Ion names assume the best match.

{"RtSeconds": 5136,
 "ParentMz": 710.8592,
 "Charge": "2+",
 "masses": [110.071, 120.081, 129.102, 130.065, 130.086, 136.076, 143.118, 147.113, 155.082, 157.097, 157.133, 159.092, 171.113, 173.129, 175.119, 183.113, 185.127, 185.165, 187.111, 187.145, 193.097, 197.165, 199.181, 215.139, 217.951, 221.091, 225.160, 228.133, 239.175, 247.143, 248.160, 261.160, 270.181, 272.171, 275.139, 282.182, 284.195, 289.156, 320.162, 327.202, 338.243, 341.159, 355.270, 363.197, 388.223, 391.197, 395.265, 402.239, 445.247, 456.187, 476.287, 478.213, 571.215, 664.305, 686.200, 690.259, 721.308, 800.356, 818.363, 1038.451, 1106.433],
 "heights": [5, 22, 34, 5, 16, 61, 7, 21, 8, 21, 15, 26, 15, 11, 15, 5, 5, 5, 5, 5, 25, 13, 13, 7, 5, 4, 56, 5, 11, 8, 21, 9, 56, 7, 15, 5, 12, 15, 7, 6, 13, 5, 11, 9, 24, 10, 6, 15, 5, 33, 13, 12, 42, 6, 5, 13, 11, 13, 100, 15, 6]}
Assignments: 147.11 -> y1 +K, 248.16 -> y2 +T, 478.21 -> y4 +DD, 721.31 -> y6 +GW, 818.36 -> y7 +P, 1038.45 -> y9 +GY, 157.10 -> b2 +VG, 270.18 -> b3 +L, 130.09 -> y1-NH3, 800.36 -> y7-H2O, 129.10 -> a2, 143.12 -> internal GL-CO, 155.08 -> internal PG, 171.11 -> internal GL, 193.10 -> internal GY-CO, 221.09 -> internal GY, 284.20 -> internal GLL, 341.16 -> internal PGW, 456.19 -> internal PGWD, 571.22 -> internal PGWDD, 136.08 -> immonium Y, 159.09 -> immonium W
Proposed peptides: {"VGLLGYPGWDDTK": 0.99}
Theoretical neutral mass: 1419.7034 Da
Explained intensity: 57%
Bond coverage: 8 of 12
Organism: Priestia megaterium
Order not shown by the fragments: V1-G2, G5-Y6, G8-W9

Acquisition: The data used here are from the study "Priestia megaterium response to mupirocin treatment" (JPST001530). The sample under study is from Priestia megaterium NBRC 15308 = ATCC 14581. The study examines the expression of two isoleucyl-tRNA synthetase genes (ileS1, constitutive; ileS2, stress-induced and conferring mupirocin resistance) in Priestia megaterium. Cells were grown under control conditions and with mupirocin, and their proteomes were analysed. Recorded for this sample: strain: NBRC 15308 (ATCC 14581). Enzymatic digestion was performed using trypsin. The data come from Q Exactive.